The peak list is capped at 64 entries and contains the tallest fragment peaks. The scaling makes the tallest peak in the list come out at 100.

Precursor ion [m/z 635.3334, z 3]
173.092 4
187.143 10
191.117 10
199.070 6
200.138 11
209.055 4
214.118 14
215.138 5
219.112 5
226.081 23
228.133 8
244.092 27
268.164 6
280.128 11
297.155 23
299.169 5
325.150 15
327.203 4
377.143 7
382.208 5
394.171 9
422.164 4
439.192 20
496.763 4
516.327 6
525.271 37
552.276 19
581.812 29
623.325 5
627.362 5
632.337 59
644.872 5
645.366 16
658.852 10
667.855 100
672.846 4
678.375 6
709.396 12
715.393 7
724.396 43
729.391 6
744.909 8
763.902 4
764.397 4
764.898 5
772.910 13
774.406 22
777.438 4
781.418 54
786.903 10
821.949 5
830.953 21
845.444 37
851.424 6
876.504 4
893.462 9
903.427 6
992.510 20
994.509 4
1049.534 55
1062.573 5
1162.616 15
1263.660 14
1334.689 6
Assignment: ENVNLATLGFAEENVRK
Reliability: 0.99
PTMs: none
Monoisotopic mass: 1902.9799 Da
Explained intensity: 80%
Backbone bonds with an ion: 12 of 16
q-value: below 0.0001
Neutral mass: 1902.978 Da
Order not shown by the fragments: E1-N2, N14-K17
Fragment assignments:
173.092	AT internal
187.143	TL-28 internal
191.117	FA-28 internal
200.138	NL-28 internal
214.118	NV internal
215.138	TL internal
219.112	FA internal
226.081	b2-18
228.133	NL internal
244.092	b2
299.169	NLA internal
325.150	b3-18
327.203	VNL internal
439.192	b4-18
496.763	y8^2+
516.327	y4
525.271	y9^2+
552.276	b5-18
581.812	y10^2+
632.337	y11^2+
645.366	y5
658.852	y12-18^2+
667.855	y12^2+
715.393	y13-18^2+
724.396	y13^2+
772.910	y14-17^2+
774.406	y6
781.418	y14^2+
821.949	y15-18^2+
830.953	y15^2+
845.444	y7
992.510	y8
1049.534	y9
1162.616	y10
1263.660	y11
1334.689	y12

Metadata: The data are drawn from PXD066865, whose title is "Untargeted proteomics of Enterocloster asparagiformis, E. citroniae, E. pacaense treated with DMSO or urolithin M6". The sample: material: cell lysate; treatment: vehicle (DMSO); time: 4 h. Proteolysis: trypsin. Spectra from Orbitrap Fusion.